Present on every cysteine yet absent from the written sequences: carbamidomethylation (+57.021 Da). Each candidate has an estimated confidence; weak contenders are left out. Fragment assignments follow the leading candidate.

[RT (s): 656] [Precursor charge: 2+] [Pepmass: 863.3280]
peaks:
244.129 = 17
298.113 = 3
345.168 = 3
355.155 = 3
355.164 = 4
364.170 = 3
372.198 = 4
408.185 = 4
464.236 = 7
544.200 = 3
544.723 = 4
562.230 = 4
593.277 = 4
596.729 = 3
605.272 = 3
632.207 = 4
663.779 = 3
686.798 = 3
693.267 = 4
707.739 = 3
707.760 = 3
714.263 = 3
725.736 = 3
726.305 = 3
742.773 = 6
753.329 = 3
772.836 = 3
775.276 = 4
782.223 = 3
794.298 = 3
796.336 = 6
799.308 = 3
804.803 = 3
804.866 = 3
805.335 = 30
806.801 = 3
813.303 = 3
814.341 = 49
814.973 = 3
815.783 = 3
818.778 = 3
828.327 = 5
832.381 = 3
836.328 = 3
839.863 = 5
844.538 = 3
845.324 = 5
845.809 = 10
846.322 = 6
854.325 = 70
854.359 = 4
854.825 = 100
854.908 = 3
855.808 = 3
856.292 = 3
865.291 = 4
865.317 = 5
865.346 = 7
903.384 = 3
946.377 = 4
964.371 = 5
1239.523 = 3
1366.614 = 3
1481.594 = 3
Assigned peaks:
  464.236 y4
  593.277 y5 +E
  544.723 y10(2+)
  775.276 b6
  1481.594 b14-98
  814.341 parent-98(2+)
  854.325 parent-18(2+)
  854.825 parent-17(2+)
Proposed sequence: ELNS(+79.97)NHDGADETSEK (confidence 0.90)
Chemical formula: C64H101N20O34P; Calculated mass: 1724.6527 Da; Error: -6.5 ppm; Share of listed intensity explained: 49%; Taxon: Homo sapiens; Observed mass: 1724.641 Da; Residues the ladder does not order: E1-N5, D7-D10, T12-K15

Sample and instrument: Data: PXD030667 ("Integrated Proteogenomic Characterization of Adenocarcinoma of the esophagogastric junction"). Taxonomy: Homo sapiens. Proteolysis was carried out with trypsin. Measurements were performed with autoflex as the instrument.